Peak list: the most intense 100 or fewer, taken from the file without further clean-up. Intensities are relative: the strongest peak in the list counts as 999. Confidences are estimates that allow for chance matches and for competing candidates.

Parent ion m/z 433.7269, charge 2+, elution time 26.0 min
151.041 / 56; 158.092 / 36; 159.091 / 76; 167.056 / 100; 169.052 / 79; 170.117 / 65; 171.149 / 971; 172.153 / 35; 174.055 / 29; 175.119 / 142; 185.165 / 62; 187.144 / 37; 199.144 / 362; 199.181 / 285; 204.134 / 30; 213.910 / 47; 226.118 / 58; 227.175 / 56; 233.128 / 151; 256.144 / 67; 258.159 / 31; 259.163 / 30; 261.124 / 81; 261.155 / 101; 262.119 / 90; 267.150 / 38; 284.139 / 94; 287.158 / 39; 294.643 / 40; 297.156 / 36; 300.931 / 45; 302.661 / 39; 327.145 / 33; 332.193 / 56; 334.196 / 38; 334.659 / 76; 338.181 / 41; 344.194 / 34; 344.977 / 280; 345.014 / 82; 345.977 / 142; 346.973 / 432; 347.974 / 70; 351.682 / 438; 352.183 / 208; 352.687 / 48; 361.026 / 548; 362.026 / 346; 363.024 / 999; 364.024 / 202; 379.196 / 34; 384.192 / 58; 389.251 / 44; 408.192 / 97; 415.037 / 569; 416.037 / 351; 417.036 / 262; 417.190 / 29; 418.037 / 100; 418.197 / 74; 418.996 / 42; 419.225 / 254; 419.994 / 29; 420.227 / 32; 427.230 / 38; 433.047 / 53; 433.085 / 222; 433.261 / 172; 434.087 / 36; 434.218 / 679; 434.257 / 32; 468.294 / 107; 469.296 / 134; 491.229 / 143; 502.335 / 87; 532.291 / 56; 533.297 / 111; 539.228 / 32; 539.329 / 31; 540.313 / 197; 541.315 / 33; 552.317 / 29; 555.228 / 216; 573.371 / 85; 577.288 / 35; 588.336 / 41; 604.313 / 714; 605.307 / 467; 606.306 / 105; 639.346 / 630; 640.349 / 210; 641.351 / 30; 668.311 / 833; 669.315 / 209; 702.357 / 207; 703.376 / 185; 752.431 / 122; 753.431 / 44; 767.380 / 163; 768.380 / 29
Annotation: y2 +GK = 204.134 | y3 +G = 261.155 | y4 +M(ox) = 408.192 | y5 +M(ox) = 555.228 | y6 +L = 668.311 | y6++ = 334.659 | y7 +V = 767.380 | y7++ = 384.192 | b2 +VV = 199.144 | y4-CH4SO = 344.194 | y5-CH4SO = 491.229 | y6-CH4SO = 604.313 | y6-CH4SO++ = 302.661 | y7-CH4SO = 703.376 | a2 = 171.149 | a2 13C = 172.153 | y6 13C = 669.315 | y7 13C = 768.380
Peptide call: VVLM(ox)M(ox)GGK (secure, 99%)
Modified residues: oxidation on M4 and oxidation on M5 | Chemical formula: C36H67N9O11S2 | Error: -1.0 ppm | Share of listed intensity explained: 27% | Bonds covered: 6 of 7 | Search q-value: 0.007 | Neutral mass: 865.439 Da | Order taken from the database: G7-K8

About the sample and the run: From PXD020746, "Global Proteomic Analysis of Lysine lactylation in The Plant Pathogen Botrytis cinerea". Sample details: organism: Botrytis cinerea; strain: B05.10; material: mycelium; genotype: wild type; medium: YEPD; extract: anti-lactyllysine enriched tryptic peptides. Digested with trypsin. Measured on Q Exactive HF (HCD).